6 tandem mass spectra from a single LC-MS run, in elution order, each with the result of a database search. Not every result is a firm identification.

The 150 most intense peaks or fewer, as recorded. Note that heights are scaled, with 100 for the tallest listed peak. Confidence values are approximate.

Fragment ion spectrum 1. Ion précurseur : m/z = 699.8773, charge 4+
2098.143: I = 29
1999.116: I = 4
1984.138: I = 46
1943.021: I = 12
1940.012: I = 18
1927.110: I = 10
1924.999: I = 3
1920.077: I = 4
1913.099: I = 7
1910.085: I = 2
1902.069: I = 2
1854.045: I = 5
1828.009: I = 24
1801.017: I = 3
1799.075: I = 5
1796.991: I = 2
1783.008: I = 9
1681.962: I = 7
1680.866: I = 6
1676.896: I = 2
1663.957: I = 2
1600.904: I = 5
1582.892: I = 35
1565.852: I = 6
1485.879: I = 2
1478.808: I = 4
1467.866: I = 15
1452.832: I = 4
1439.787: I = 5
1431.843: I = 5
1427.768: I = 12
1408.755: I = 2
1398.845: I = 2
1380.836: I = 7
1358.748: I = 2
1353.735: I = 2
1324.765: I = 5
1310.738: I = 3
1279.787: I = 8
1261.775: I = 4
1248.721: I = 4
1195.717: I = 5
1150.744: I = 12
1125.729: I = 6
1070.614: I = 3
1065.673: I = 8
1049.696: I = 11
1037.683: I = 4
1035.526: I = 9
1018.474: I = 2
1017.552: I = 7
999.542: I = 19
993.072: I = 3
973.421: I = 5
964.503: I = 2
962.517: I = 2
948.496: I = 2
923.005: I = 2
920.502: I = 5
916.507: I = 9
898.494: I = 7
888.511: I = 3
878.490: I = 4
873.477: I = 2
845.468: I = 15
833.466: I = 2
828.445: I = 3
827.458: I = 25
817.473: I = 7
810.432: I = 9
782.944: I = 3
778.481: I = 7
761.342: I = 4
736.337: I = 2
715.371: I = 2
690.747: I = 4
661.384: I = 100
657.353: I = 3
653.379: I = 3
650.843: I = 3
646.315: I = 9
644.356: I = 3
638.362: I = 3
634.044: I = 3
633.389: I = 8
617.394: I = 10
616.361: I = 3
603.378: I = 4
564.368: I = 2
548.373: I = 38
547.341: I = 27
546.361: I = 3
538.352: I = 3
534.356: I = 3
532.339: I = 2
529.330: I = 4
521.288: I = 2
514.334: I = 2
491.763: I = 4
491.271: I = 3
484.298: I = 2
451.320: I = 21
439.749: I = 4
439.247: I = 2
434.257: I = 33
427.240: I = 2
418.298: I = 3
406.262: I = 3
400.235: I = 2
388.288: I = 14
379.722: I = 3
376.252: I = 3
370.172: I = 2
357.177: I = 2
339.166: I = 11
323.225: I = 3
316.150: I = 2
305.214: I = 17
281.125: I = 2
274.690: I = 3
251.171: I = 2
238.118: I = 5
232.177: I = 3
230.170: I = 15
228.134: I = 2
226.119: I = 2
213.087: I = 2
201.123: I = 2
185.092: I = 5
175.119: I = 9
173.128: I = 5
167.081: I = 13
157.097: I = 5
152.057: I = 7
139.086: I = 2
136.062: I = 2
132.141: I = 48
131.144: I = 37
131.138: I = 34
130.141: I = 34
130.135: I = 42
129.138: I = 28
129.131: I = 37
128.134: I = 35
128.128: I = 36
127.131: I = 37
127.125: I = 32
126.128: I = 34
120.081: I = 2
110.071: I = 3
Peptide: (tmtpro)-EINPSATVDSTETK(tmtpro)S(ph)PK(tmtpro) (probable)
Mods: a TMTpro tag on the N-terminus, a TMTpro tag on K14, phosphorylation on S15 and a TMTpro tag on K17
Protein: Serine/threonine-protein kinase Nek1 (Nek1, P51954)
Labelled peaks:
126.128,tag reporter
127.125,tag reporter
127.131,tag reporter
128.128,tag reporter
128.134,tag reporter
129.131,tag reporter
129.138,tag reporter
130.135,tag reporter
130.141,tag reporter
131.138,tag reporter
131.144,tag reporter
132.141,tag reporter
157.097,internal PS-CO
167.081,internal PS-H2O
173.128,internal TV-CO
185.092,internal PS
201.123,internal TV
228.134,internal IN
274.690,y2(2+)
305.214,tag ion
316.150,internal TVD
357.177,internal PSAT
370.172,internal NPSA
406.262,a1
434.257,b1
451.320,y1
529.330,b2-H2O
534.356,internal TK(tmtpro)
547.341,b2
548.373,y2
617.394,y3-H3PO4
633.389,a3
644.356,b3-NH3
661.384,b3
715.371,y3
817.473,a5
827.458,b5-H2O
828.445,b5-NH3
845.468,b5
888.511,a6
898.494,b6-H2O
916.507,b6
999.542,b7-H2O
1017.552,b7
1049.696,y4-H3PO4
1150.744,y5-H3PO4
1248.721,y5
1279.787,y6-H3PO4
1380.836,y7-H3PO4
1467.866,y8-H3PO4
1478.808,y7
1565.852,y8
1582.892,y9-H3PO4
1680.866,y9
1681.962,y10-H3PO4
1783.008,y11-H3PO4
1854.045,y12-H3PO4

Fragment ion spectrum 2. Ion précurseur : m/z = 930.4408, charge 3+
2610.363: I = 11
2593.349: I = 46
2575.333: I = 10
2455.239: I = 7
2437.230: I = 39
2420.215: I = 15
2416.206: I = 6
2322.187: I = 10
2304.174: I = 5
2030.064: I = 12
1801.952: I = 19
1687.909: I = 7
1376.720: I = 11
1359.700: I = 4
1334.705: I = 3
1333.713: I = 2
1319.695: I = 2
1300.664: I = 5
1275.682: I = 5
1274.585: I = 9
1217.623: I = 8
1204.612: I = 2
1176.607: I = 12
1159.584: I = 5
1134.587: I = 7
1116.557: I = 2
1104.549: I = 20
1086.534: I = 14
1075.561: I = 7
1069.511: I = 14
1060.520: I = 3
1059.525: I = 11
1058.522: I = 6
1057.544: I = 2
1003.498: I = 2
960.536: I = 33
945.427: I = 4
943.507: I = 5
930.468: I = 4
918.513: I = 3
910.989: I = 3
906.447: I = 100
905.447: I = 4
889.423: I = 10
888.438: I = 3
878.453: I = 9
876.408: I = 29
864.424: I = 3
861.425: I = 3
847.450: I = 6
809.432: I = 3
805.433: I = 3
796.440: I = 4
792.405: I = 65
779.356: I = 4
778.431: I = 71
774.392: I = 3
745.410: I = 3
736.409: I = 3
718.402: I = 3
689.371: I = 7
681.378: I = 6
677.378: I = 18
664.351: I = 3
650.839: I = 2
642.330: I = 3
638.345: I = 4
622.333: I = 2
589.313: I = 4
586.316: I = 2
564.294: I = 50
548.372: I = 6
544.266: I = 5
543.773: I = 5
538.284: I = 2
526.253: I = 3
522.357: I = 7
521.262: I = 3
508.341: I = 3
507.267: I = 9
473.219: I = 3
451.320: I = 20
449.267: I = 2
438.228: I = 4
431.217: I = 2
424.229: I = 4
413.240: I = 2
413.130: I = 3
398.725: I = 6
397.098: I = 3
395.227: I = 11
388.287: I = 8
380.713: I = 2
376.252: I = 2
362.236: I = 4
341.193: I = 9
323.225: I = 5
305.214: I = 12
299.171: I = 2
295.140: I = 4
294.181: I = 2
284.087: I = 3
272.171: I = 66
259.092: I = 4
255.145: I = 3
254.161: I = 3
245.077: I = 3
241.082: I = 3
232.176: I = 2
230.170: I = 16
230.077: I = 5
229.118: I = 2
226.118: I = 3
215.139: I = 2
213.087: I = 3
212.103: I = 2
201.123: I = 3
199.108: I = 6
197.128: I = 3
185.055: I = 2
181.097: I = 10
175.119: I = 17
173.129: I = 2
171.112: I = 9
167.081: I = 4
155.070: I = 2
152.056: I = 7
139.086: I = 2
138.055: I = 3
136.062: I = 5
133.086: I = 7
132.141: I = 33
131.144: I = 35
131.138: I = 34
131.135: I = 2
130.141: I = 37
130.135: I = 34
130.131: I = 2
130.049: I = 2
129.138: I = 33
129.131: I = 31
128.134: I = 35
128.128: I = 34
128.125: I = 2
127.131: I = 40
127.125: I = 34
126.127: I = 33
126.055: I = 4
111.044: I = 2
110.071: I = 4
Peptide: (tmtpro)-GSDIDNPTLTVTDIS(ph)PPSRS(ph)PR (probable)
Mods: a TMTpro tag on the N-terminus, phosphorylation on S15 and phosphorylation on S20
Protein: Mitogen-activated protein kinase kinase kinase 2 (Map3k2, Q61083)
Labelled peaks:
126.127,tag reporter
127.125,tag reporter
127.131,tag reporter
128.125,tag reporter
128.128,tag reporter
128.134,tag reporter
129.131,tag reporter
129.138,tag reporter
130.131,tag reporter
130.135,tag reporter
130.141,tag reporter
131.135,tag reporter
131.138,tag reporter
131.144,tag reporter
132.141,tag reporter
171.112,internal PT-CO
173.129,internal TV-CO
175.119,y1
181.097,internal PT-H2O
197.128,internal TL-H2O
199.108,internal PT
201.123,internal TV
212.103,internal NP
215.139,internal TL
229.118,internal DI
230.077,internal DN
254.161,y2-H2O
255.145,y2-NH3
272.171,y2
305.214,tag ion
341.193,y3-H3PO4
362.236,b1
413.240,internal PTLT
449.267,b2
473.219,y8-H3PO4(2+)
564.294,b3
677.378,b4
681.378,y6-H3PO4
774.392,b5-H2O
778.431,y7-H3PO4
779.356,y6
792.405,b5
876.408,y7
878.453,a6
888.438,b6-H2O
889.423,b6-NH3
906.447,b6
945.427,y8-H3PO4
1003.498,b7
1058.522,y9-H3PO4
1086.534,b8-H2O
1104.549,b8
1217.623,b9
1274.585,y11-H3PO4
1300.664,b10-H2O

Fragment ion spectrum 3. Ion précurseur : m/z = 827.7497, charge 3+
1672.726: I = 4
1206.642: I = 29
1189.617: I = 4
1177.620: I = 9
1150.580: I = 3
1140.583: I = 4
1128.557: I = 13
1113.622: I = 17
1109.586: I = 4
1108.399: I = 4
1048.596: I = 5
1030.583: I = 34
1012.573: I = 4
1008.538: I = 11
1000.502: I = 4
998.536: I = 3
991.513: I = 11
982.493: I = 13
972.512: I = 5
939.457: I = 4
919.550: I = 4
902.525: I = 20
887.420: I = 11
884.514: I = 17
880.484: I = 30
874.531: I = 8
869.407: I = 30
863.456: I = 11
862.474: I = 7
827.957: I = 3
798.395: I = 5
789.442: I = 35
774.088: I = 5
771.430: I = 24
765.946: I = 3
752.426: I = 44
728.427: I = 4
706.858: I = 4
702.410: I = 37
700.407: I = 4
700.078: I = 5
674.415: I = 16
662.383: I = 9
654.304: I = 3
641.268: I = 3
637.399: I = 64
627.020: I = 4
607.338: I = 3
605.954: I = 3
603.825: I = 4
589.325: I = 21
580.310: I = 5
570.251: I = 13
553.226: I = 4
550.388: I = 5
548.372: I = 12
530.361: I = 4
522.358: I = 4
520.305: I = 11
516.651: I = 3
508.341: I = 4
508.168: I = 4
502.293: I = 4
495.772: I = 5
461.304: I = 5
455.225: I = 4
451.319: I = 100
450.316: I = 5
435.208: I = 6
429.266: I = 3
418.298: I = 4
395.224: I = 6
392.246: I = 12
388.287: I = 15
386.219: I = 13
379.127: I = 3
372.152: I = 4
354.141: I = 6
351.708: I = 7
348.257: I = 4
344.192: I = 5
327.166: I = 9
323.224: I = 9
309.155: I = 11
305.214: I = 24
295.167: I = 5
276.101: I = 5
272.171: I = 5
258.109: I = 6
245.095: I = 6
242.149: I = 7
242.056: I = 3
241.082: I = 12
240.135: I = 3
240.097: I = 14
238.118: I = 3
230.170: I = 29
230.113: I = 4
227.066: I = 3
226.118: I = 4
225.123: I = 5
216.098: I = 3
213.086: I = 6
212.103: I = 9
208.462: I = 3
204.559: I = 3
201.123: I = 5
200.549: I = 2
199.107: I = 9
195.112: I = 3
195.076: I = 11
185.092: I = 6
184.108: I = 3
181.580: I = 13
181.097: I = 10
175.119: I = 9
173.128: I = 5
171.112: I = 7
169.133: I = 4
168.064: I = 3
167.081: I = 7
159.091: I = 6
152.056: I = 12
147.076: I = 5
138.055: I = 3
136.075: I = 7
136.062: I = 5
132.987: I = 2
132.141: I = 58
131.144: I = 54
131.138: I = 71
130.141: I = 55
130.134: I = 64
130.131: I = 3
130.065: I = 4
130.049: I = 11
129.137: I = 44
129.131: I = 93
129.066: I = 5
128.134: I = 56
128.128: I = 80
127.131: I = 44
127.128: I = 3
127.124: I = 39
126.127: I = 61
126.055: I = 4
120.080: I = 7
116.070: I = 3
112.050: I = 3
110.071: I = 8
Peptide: (tmtpro)-SQS(ph)LSLQM(ox)PTQQDWK(tmtpro) (confident)
Mods: a TMTpro tag on the N-terminus, phosphorylation on S3, oxidation on M8 and a TMTpro tag on K15
Protein: AMP deaminase 3 (Ampd3, O08739)
Labelled peaks:
126.127,tag reporter
127.124,tag reporter
127.128,tag reporter
127.131,tag reporter
128.128,tag reporter
128.134,tag reporter
129.131,tag reporter
129.137,tag reporter
130.131,tag reporter
130.134,tag reporter
130.141,tag reporter
131.138,tag reporter
131.144,tag reporter
132.141,tag reporter
159.091,immonium W
171.112,internal PT-CO
173.128,internal LS-CO
181.097,internal PT-H2O
199.107,internal PT
201.123,internal LS
212.103,internal TQ-H2O
230.113,internal TQ
242.149,internal LQ
245.095,internal M(ox)P
276.101,internal QM(ox)
305.214,tag ion
309.155,internal PTQ-H2O
327.166,internal PTQ
372.152,internal QQD
392.246,b1
451.319,y1
455.225,internal PTQQ
495.772,y5-H2O(2+)
502.293,b2-H2O
520.305,b2
570.251,internal PTQQD
589.325,b3-H3PO4
603.825,y7(2+)
637.399,y2
702.410,b4-H3PO4
752.426,y3
789.442,b5-H3PO4
862.474,y4-H2O
863.456,y4-NH3
869.407,b5-H2O
880.484,y4
887.420,b5
902.525,b6-H3PO4
972.512,a6
982.493,b6-H2O
991.513,y5-NH3
1000.502,b6
1008.538,y5
1030.583,b7-H3PO4
1109.586,y6
1128.557,b7
1177.620,b8-H3PO4
1189.617,y7-NH3
1206.642,y7

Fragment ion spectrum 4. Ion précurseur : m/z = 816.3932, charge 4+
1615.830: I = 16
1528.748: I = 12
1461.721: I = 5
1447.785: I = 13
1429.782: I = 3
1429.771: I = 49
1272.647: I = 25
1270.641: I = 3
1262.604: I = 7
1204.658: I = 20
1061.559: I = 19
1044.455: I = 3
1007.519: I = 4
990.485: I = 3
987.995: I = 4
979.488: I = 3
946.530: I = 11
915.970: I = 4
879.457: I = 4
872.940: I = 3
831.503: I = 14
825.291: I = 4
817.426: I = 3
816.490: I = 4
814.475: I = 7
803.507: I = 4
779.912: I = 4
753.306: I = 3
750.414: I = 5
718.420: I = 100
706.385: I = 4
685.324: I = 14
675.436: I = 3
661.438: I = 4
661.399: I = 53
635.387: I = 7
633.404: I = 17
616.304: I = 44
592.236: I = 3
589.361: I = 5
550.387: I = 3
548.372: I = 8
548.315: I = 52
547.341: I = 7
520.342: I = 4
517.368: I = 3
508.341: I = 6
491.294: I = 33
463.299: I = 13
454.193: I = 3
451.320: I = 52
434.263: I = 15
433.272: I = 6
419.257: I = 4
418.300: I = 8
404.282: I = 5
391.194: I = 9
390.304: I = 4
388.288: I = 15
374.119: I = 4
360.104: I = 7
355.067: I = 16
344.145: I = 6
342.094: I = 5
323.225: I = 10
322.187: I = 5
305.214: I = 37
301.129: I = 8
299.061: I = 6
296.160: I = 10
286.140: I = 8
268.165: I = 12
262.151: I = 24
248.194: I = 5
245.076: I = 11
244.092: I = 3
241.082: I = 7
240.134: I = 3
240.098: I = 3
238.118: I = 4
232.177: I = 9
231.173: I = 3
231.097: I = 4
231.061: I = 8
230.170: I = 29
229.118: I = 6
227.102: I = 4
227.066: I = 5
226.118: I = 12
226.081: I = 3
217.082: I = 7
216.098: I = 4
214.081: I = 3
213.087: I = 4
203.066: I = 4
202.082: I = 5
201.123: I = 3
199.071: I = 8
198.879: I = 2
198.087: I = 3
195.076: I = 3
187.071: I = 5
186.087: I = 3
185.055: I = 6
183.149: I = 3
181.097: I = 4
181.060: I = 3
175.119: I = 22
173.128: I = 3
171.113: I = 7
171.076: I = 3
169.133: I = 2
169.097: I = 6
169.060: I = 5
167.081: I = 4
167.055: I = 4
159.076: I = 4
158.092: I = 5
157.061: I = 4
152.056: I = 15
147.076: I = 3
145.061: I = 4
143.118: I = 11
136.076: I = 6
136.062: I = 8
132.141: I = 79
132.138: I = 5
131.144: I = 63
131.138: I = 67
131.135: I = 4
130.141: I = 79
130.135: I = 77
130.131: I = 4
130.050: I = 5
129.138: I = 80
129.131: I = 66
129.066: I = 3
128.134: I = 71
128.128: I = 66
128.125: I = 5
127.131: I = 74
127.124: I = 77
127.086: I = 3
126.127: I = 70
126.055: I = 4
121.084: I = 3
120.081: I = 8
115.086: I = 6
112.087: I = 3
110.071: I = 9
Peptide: (tmtpro)-WGLGLDDEGSSQGEPQSK(tmtpro)S(ph)PQESR (confident)
Mods: a TMTpro tag on the N-terminus, a TMTpro tag on K18 and phosphorylation on S19
Labelled peaks:
112.087,immonium R-NH3
126.127,tag reporter
127.124,tag reporter
127.131,tag reporter
128.125,tag reporter
128.128,tag reporter
128.134,tag reporter
129.131,tag reporter
129.138,tag reporter
130.131,tag reporter
130.135,tag reporter
130.141,tag reporter
131.135,tag reporter
131.138,tag reporter
131.144,tag reporter
132.138,tag reporter
132.141,tag reporter
143.118,internal GL-CO
145.061,internal GS
158.092,y1-NH3
159.076,internal EG-CO
169.060,internal EG-H2O
171.113,internal GL
175.119,y1
186.087,internal QG
187.071,internal EG
198.087,internal SQ-H2O
199.071,internal ES-H2O
201.123,internal LD-CO
203.066,internal DD-CO
216.098,internal SQ
217.082,internal ES
226.118,internal PQ
227.066,internal DE-H2O
227.102,internal EP
229.118,internal LD
231.061,internal DD
245.076,internal DE
262.151,y2
286.140,internal GLD
305.214,tag ion
342.094,internal DDE-H2O
344.145,internal LDD
360.104,internal DDE
391.194,y3
463.299,a1
491.294,b1
520.342,internal SK(tmtpro)
548.315,b2
616.304,y5
633.404,a3
661.399,b3
685.324,y6-H3PO4
718.420,b4
779.912,y11-H3PO4(2+)
803.507,a5
831.503,b5
915.970,y14-H3PO4(2+)
946.530,b6
987.995,y16-H3PO4(2+)
1061.559,b7
1204.658,y8-H3PO4
1429.771,y10-H3PO4
1615.830,y12-H3PO4

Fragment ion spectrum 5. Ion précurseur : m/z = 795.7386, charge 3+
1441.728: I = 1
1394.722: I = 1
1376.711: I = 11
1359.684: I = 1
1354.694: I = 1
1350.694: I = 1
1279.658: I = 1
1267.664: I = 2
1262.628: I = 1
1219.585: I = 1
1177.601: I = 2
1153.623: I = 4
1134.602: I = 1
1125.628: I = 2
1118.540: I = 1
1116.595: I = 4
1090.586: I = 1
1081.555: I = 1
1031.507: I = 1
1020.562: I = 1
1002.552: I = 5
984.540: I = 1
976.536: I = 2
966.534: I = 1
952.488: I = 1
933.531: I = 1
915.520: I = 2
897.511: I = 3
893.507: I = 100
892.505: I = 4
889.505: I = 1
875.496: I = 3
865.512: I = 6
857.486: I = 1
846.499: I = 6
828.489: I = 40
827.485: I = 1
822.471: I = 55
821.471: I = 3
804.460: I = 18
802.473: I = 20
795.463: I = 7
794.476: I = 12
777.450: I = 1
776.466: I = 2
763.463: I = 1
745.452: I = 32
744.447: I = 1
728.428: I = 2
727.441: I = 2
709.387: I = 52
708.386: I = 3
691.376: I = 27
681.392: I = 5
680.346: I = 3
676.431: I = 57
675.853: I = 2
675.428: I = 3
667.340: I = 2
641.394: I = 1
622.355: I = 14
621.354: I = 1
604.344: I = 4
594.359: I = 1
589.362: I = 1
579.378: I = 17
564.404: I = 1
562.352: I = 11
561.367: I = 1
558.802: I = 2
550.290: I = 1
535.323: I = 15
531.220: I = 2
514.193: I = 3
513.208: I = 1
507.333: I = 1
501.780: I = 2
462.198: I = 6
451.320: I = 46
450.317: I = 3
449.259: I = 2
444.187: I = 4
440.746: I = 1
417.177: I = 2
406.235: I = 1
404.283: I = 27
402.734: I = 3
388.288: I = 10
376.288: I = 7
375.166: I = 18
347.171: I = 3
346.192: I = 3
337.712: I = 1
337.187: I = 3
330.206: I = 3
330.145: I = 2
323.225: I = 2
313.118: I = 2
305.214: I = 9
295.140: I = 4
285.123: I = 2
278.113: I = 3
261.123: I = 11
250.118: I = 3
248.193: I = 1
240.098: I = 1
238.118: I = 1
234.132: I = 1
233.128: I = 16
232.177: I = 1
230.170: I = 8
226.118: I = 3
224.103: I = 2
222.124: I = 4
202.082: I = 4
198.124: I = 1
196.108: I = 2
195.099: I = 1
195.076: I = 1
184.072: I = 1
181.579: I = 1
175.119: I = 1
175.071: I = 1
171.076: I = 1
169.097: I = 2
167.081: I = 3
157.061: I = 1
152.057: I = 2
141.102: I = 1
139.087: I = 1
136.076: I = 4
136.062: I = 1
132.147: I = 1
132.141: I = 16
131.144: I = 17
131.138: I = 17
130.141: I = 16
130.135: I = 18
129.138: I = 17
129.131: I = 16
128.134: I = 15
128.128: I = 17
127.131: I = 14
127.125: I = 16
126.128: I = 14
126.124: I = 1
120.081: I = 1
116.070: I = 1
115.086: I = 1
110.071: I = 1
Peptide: (tmtpro)-VMSSLAPYNSSTS(ph)PQK(tmtpro) (possible); alternatively (tmtpro)-VMSSLAPYNSST(ph)SPQK(tmtpro) (unlikely); alternatively (tmtpro)-VMSSLAPYNSS(ph)TSPQK(tmtpro) (unlikely); alternatively (tmtpro)-VMSSLAPYNS(ph)STSPQK(tmtpro) (unlikely)
The doubt is over which residue is modified.
Protein: SRY (sex determining region Y)-box 5 (Sox5, B2KFM9)
Labelled peaks, assuming the first:
126.124,tag reporter
126.128,tag reporter
127.125,tag reporter
127.131,tag reporter
128.128,tag reporter
128.134,tag reporter
129.131,tag reporter
129.138,tag reporter
130.135,tag reporter
130.141,tag reporter
131.138,tag reporter
131.144,tag reporter
132.141,tag reporter
132.147,tag reporter
136.076,immonium Y
141.102,internal AP-CO
157.061,internal SS-H2O
169.097,internal AP
175.071,internal SS
184.072,internal NS-H2O
198.124,internal PQ-CO
202.082,internal NS
226.118,internal PQ
233.128,internal PY-CO
234.132,internal PY-CO isotope
250.118,internal YN-CO
261.123,internal PY
278.113,internal YN
305.214,tag ion
330.206,y3-NH3(2+)
375.166,internal PYN
376.288,a1
404.283,b1
451.320,y1
462.198,internal PYNS
507.333,a2
535.323,b2
561.367,y2-H2O
562.352,y2-NH3
579.378,y2
594.359,a3
604.344,b3-H2O
622.355,b3
676.431,y3
681.392,a4
691.376,b4-H2O
709.387,b4
745.452,y4-H3PO4
794.476,a5
804.460,b5-H2O
822.471,b5
846.499,y5-H3PO4
865.512,a6
875.496,b6-H2O
893.507,b6
933.531,y6-H3PO4
1020.562,y7-H3PO4
1031.507,y6
1118.540,y7
1125.628,a8
1134.602,y8-H3PO4
1153.623,b8
1267.664,b9
1354.694,b10
1394.722,y10-H3PO4
1441.728,b11

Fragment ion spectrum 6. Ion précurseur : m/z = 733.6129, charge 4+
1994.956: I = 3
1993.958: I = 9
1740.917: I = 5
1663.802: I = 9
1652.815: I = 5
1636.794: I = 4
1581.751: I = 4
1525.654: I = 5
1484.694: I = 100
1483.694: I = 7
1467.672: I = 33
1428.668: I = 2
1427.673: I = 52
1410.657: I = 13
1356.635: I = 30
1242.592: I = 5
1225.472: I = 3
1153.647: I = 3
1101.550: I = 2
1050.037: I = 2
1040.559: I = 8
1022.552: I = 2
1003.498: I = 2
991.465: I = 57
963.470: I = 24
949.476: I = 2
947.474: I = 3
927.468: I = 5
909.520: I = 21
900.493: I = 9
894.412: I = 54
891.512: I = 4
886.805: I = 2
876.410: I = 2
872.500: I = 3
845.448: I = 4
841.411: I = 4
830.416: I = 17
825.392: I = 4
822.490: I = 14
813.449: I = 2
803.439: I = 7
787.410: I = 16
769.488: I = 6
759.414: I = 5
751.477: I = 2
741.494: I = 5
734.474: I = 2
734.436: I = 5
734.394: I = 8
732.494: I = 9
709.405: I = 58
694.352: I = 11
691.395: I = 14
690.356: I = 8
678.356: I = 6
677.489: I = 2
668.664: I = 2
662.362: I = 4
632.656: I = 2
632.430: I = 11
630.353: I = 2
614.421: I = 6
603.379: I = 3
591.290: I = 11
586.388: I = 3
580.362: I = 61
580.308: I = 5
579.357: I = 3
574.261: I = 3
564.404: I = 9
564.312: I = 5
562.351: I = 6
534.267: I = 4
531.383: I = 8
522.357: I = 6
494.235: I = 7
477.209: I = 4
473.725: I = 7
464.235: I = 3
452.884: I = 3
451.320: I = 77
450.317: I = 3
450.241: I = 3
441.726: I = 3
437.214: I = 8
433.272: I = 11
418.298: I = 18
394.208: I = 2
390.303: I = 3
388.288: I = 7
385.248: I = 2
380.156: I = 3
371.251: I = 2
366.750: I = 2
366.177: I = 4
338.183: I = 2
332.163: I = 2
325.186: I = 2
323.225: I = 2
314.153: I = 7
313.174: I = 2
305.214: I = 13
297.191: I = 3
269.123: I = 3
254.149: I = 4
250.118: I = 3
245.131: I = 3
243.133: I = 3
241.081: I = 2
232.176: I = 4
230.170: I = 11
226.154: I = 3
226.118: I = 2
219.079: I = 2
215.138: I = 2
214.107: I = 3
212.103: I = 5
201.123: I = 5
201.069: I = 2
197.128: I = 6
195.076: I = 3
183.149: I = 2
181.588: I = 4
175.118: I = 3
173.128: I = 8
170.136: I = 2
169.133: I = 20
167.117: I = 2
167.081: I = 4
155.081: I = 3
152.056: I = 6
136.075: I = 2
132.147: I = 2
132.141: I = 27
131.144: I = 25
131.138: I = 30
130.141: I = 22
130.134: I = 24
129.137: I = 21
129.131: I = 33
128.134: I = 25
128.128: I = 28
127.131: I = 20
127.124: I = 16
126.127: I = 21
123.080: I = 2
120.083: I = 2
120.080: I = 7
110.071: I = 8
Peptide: (tmtpro)-QM(ox)NMS(ph)PPPGNAGPVIMSLEEK(tmtpro) (possible); alternatively (tmtpro)-QMNM(ox)S(ph)PPPGNAGPVIMSLEEK(tmtpro) (possible)
The doubt is over which residue is modified.
Labelled peaks, assuming the first:
126.127,tag reporter
127.124,tag reporter
127.131,tag reporter
128.128,tag reporter
128.134,tag reporter
129.131,tag reporter
129.137,tag reporter
130.134,tag reporter
130.141,tag reporter
131.138,tag reporter
131.144,tag reporter
132.141,tag reporter
132.147,tag reporter
155.081,internal PG
169.133,internal PV-CO
170.136,internal PV-CO isotope
173.128,internal SL-CO
197.128,internal PV
201.069,internal MS-H2O
201.123,internal SL
215.138,internal LE-CO
219.079,internal MS
226.118,internal AGP
243.133,internal LE
245.131,internal IM
254.149,internal GPV
269.123,internal PGN
305.214,tag ion
314.153,internal IMS-H2O
325.186,internal AGPV
332.163,internal IMS
366.177,internal PPGN
433.272,b1
437.214,internal PPGNA
451.320,y1
494.235,internal PPGNAG
534.267,internal PPPGNA
562.351,y2-H2O
580.308,b2
580.362,y2
630.353,b3-CH4SO
691.395,y3-H2O
694.352,b3
709.405,y3
822.490,y4
825.392,b4
891.512,y5-H2O
894.412,b5-H3PO4
909.520,y5
991.465,b6-H3PO4
1022.552,y6-H2O
1040.559,y6
1153.647,y7
1242.592,b9-H3PO4
1356.635,b10-H3PO4
1427.673,b11-H3PO4
1428.668,b11-H3PO4 isotope
1484.694,b12-H3PO4
1525.654,b11
1581.751,b13-H3PO4

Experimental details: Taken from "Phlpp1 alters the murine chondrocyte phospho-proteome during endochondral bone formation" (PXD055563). The biological material was derived from Mus musculus. Sample details: material: chondrocytes; extract: phosphopeptide enriched (Fe-NTA); fraction: 09. Peptides were produced with trypsin as the protease. Note that the instrument was Orbitrap Fusion Lumos.